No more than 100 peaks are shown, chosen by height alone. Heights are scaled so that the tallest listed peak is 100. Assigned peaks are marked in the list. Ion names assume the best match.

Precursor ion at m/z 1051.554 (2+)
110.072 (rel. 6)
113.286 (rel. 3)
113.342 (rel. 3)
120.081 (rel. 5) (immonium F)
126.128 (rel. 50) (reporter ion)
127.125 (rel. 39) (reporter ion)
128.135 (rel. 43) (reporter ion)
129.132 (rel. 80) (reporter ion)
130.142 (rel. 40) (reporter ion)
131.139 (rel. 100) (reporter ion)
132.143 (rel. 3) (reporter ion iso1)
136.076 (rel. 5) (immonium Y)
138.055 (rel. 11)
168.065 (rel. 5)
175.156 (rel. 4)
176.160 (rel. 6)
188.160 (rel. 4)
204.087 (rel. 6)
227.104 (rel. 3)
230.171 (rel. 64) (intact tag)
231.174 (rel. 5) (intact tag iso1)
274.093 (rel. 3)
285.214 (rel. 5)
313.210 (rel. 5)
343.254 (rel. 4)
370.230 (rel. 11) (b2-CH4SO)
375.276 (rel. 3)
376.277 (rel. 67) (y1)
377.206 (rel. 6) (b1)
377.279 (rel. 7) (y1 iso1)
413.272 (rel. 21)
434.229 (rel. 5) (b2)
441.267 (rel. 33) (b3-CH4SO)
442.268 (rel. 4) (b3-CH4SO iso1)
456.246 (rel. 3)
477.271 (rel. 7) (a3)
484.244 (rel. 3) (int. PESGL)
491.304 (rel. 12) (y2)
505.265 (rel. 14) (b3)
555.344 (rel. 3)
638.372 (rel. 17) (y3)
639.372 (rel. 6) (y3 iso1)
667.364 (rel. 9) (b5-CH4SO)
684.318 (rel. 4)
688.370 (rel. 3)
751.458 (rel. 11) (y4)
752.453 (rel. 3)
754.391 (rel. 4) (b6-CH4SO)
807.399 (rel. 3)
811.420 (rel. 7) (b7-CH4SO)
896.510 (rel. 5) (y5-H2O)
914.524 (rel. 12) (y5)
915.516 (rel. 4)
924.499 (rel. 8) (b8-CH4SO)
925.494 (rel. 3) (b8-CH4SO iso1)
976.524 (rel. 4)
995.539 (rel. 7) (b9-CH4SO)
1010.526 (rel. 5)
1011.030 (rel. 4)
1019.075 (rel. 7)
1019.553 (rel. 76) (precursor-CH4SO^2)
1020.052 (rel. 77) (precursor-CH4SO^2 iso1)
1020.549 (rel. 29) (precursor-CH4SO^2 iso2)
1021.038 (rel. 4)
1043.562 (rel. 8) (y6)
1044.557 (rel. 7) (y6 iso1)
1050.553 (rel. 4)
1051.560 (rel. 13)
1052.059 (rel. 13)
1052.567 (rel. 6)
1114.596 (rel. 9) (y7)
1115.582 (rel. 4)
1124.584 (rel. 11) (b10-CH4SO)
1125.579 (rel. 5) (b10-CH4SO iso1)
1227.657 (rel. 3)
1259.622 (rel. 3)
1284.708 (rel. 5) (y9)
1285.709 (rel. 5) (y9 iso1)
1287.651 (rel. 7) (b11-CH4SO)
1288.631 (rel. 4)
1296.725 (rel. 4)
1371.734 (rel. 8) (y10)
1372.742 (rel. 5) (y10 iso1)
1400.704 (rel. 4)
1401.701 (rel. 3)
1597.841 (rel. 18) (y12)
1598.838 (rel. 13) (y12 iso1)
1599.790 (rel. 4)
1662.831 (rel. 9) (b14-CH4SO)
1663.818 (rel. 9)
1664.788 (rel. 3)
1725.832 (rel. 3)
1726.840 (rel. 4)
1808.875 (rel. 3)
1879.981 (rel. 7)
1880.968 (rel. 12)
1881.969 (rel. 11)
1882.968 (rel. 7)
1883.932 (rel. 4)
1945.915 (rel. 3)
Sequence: (tmt)-M(ox)GAPESGLAEYLFDK(tmt)
How sure: high, 99%
Not ruled out: none found
PTMs: a TMT 6/10/11-plex tag on the N-terminus, oxidation on M1 and a TMT 6/10/11-plex tag on K15
Elemental formula: C89[13C]8H150N18[15N]2O29S
Calculated mass: 2101.0807 Da
Explained intensity: 78%
Bonds covered: 12 of 14
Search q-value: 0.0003
From protein: Ferritin heavy chain (FTH1, P02794)
Protein positions: 159-173
Neutral mass: 2101.093 Da

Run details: Species sampled: Homo sapiens. Experimental condition: run type: fraction series; material: synovial tissue; mixed groups: rheumatoid arthritis pools and osteoarthritis pools; extract: high pH reversed-phase peptide fraction. Protein cleavage by trypsin. Precursors were fragmented using HCD; instrument: Q Exactive.